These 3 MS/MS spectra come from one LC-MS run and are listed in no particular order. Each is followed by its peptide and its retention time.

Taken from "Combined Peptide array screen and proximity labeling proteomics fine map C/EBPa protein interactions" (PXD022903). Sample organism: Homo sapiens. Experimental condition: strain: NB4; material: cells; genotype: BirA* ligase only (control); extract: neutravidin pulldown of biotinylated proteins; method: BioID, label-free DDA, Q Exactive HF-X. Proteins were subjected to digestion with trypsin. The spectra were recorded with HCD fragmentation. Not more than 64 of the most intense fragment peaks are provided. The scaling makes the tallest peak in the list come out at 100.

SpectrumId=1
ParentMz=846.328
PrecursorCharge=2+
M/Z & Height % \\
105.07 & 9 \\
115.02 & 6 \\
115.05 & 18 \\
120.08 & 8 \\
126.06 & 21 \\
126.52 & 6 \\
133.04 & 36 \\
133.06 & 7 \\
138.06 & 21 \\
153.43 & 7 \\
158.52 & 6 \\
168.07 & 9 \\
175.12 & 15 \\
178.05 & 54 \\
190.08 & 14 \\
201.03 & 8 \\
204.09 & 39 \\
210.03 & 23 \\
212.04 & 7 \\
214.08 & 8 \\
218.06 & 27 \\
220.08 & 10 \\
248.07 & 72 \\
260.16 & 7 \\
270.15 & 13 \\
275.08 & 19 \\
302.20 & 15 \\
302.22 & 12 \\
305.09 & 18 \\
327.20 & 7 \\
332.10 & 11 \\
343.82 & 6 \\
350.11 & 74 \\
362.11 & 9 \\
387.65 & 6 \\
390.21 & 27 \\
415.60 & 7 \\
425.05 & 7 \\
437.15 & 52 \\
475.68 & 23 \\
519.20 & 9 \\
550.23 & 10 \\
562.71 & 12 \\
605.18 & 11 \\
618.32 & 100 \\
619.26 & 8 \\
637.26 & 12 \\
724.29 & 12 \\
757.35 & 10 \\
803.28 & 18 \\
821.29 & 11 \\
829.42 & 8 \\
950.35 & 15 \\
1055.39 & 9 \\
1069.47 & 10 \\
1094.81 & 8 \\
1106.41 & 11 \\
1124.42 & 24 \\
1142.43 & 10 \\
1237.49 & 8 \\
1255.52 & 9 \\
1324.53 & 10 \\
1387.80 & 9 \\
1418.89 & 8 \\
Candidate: TGSC[+57.0215]C[+57.0215]GPTFSSLSC[+57.0215]GGG
Confidence: 0.99
Lower-ranked matches: none in contention
Annotated peaks: y2 = 133.06, y3 = 190.08, y4 = 350.11, y5 = 437.15, y6 = 550.23, y7 = 637.26, y8 = 724.29, y11 = 1069.47, b8 = 821.29, b10 = 1055.39, b11 = 1142.43, b12 = 1255.52, y2-H2O = 115.05, y4-H2O = 332.10, y7-H2O = 619.26, b6-H2O = 605.18, b8-H2O = 803.28, b9-H2O = 950.35, b11-H2O = 1124.42, b12-H2O = 1237.49, b13-H2O = 1324.53, int. C[+57.0215]GG = 275.08, int. GSC[+57.0215] = 305.09, int. SC[+57.0215]GG = 362.11, imm. F = 120.08, imm. C(cam) = 133.04
Recorded at 56.9 min

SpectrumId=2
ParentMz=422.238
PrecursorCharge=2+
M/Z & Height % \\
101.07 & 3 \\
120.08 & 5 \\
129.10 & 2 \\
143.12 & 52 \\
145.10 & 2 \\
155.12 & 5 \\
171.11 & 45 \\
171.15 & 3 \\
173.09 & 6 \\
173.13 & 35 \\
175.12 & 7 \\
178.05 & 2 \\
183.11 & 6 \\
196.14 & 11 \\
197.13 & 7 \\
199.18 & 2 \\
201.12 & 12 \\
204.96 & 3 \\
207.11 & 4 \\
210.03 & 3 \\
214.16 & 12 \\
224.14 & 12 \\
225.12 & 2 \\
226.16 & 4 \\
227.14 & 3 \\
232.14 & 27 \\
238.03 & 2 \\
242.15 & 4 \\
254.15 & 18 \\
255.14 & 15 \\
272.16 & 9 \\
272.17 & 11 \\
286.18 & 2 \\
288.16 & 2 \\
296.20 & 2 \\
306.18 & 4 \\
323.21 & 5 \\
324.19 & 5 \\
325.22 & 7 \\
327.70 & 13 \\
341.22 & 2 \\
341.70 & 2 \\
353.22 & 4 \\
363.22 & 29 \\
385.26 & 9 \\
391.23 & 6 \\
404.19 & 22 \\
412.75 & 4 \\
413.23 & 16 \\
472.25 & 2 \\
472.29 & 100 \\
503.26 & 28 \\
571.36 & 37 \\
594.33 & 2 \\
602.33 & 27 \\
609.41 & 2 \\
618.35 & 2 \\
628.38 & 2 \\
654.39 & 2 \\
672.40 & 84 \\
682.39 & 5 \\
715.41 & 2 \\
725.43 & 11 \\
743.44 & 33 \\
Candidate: QLVVGDGR
Confidence: 0.99
Lower-ranked matches: none in contention
Annotated peaks: y1 = 175.12, y2 = 232.14, y4 = 404.19, y5 = 503.26, y6 = 602.33, y7 = 715.41, b2 = 242.15, b3 = 341.22, b2-H2O = 224.14, b2-NH3 = 225.12, b3-H2O = 323.21, b3-NH3 = 324.19, b6-H2O = 594.33, a1 = 101.07, a2 = 214.16, prec-H2O^2 = 413.23
Recorded at 38.2 min

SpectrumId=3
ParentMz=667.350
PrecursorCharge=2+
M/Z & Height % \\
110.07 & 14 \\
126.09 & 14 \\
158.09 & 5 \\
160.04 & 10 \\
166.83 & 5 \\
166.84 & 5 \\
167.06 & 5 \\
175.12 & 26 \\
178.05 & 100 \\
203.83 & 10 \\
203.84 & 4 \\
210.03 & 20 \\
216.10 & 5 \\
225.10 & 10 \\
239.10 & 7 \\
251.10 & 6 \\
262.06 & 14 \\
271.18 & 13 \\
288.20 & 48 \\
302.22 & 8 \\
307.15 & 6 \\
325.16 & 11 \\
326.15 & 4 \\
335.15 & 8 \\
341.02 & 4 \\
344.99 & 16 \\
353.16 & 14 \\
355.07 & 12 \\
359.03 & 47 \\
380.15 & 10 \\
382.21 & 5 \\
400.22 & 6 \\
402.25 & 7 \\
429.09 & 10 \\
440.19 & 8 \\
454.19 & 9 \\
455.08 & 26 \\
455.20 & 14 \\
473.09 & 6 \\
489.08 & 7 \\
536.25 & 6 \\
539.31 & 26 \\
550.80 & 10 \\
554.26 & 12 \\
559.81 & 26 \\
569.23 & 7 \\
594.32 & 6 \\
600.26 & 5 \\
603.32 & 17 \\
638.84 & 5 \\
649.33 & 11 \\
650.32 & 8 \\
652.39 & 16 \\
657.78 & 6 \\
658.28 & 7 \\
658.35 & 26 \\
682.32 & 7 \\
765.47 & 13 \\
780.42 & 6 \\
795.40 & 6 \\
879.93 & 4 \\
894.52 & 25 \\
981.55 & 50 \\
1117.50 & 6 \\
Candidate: GASHSELIHNLR
Confidence: 0.99
Lower-ranked matches: none in contention
Annotated peaks: y1 = 175.12, y2 = 288.20, y3 = 402.25, y4 = 539.31, y5 = 652.39, y6 = 765.47, y7 = 894.52, y8 = 981.55, y9^2 = 559.81, y10^2 = 603.32, y11^2 = 638.84, b3 = 216.10, b4 = 353.16, b5 = 440.19, b6 = 569.23, b7 = 682.32, b8 = 795.40, y1-NH3 = 158.09, y2-NH3 = 271.18, y9-H2O^2 = 550.80, y10-H2O^2 = 594.32, b4-H2O = 335.15, a4 = 325.16, prec-H2O^2 = 658.35, int. SH = 225.10, imm. H = 110.07
Recorded at 22.4 min